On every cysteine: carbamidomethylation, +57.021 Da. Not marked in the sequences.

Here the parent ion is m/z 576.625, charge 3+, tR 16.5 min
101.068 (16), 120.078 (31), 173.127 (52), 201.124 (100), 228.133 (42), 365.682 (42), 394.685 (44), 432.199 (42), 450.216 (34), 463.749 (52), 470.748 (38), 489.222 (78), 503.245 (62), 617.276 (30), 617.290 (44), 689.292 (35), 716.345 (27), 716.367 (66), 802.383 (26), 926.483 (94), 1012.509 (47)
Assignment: TVE(me)ACNLPIVQGPCR - 0.85 / other - 0.15
Cleavages seen: 7 of 14 | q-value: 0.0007 | Observed mass: 1726.853 Da
Ion assignments: a2+ at 173.127; b2+ at 201.124; int NL at 228.133; y3+ at 432.199; y8++ at 463.749; y4+ at 489.222; y5+ at 617.276; b6+ at 689.292; y6+ at 716.345; b7+ at 802.383; y8+ at 926.483; b9+ at 1012.509

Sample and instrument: Protein cleavage by trypsin. Fragmentation used: HCD.